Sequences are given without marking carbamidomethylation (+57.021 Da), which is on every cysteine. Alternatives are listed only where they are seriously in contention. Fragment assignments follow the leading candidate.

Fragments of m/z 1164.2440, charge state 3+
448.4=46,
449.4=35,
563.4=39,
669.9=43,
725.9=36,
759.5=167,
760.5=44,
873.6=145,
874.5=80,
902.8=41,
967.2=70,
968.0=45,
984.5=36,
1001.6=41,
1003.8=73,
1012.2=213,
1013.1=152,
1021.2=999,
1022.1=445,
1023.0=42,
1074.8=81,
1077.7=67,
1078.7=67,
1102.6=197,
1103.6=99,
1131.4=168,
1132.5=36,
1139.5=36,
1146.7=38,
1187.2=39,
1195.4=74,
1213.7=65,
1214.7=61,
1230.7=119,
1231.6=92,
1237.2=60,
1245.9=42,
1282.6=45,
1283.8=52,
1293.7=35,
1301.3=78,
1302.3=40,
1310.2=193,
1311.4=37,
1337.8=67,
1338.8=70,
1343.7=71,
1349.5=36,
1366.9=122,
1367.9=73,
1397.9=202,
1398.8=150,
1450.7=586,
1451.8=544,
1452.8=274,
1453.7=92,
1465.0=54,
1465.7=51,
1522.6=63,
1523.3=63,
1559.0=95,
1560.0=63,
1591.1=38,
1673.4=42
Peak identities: 448.4 [y4]; 563.4 [y5]; 759.5 [y7]; 873.6 [y8]; 1102.6 [y10]; 1230.7 [y11]; 1343.7 [y12]; 1559.0 [y14]; 1021.2 [y18^2]; 1077.7 [y19^2]; 1397.9 [y24^2]; 1337.8 [b11]; 1450.7 [b12]; 725.9 [b12^2]; 967.2 [b16^2]; 1074.8 [b18^2]; 1131.4 [b19^2]; 1245.9 [b21^2]; 1366.9 [b23^2]; 1465.0 [b25^2]; 984.5 [y9-NH3]; 1213.7 [y11-NH3]; 760.5 [y7 iso1]; 874.5 [y8 iso1]; 1103.6 [y10 iso1]; 1214.7 [y11-NH3 iso1]; 1231.6 [y11 iso1]; 1338.8 [b11 iso1]; 1451.8 [b12 iso1]; 1560.0 [y14 iso1]
Candidate: TPLEQQPREEEIPQEQSQLQTQNPVDTSLK (high, 90%)
Calculated monoisotopic mass: 3489.7223 Da; Error: -3.5 ppm; Share of listed intensity explained: 61%; Backbone bonds with an ion: 12 of 29; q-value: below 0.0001; Taxon: Magallana gigas; Stretches of unproven order: T1-Q6, P7-E11, P13-Q16, S17-Q18, P24-V25, T27-K30

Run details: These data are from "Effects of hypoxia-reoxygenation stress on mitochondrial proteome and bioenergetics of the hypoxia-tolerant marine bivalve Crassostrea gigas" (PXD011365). Sample species: Magallana gigas. Recorded for this sample: material: gill mitochondria; extract: phosphoprotein-enriched mitochondrial proteins. Proteolysis was carried out with trypsin. Fragment tolerance: 0.5 m/z.